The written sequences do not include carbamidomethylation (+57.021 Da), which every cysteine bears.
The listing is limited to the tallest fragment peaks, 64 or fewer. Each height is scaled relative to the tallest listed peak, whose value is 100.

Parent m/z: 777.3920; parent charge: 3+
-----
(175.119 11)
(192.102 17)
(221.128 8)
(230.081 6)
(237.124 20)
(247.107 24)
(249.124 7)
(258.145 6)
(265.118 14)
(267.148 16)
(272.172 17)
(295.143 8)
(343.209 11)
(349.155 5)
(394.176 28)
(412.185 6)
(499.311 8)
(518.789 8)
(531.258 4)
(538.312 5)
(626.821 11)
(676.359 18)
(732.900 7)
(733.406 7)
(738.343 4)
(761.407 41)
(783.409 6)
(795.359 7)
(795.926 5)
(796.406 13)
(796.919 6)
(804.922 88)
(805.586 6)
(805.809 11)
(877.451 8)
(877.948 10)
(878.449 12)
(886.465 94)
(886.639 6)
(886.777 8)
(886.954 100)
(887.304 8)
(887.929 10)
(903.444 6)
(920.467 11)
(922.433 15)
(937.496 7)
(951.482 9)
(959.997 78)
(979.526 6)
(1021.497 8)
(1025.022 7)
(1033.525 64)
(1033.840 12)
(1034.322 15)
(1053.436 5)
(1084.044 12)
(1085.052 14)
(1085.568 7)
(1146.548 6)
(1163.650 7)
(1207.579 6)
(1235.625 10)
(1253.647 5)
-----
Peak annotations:
- y1, 175.12
- int TF-CO, 221.13
- a2, 237.12
- b2-H2O, 247.11
- int TF, 249.12
- int SGI, 258.15
- b2, 265.12
- int FF-CO, 267.15
- int FF, 295.14
- y3, 343.21
- b3-H2O, 394.18
- b3, 412.19
- y4, 499.31
- y9++, 518.79
- y11++, 626.82
- y12++, 676.36
- y13++, 732.90
- y13++ isotope, 733.41
- y14++, 761.41
- y7-NH3, 783.41
- y15-H2O++, 795.93
- y15-NH3++, 796.41
- y15++, 804.92
- y16-H2O++, 877.45
- y16-NH3++, 877.95
- y16-NH3++ isotope, 878.45
- y16++, 886.47
- y8-NH3, 920.47
- y8, 937.50
- y17-NH3++, 951.48
- y17++, 960.00
- y18-NH3++, 1025.02
- y18++, 1033.53
- y19++, 1084.04
- y11-NH3, 1235.63
Rank 1: YTFFYSGIVSEVHATERPAR (0.99)
Calculated monoisotopic mass: 2329.1491 Da; Mass error: +2.2 ppm; Intensity explained: 68%; Taxon: Mus musculus; Observed mass: 2329.154 Da; Order not shown by the fragments: S10-E11, H13-E16, P18-A19

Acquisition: The sample comes from Mus musculus. The study asks whether the muscle-specific E3 ubiquitin ligase MuRF1 is required for muscle wasting caused by pancreatic cancer. Wild-type and MuRF1 knockout mice received orthotopic KPC pancreatic tumor cells or saline (sham), and tibialis anterior muscles were collected over tumor progression. This dataset covers the ubiquitinome, measured on pooled muscle samples per group. Sample conditions: material: tibialis anterior muscle (pooled); extract: diGly (K-ε-GG) ubiquitin remnant peptide enrichment. The protease used was trypsin. For these measurements the instrument was Orbitrap Fusion Lumos and fragmentation was done by HCD.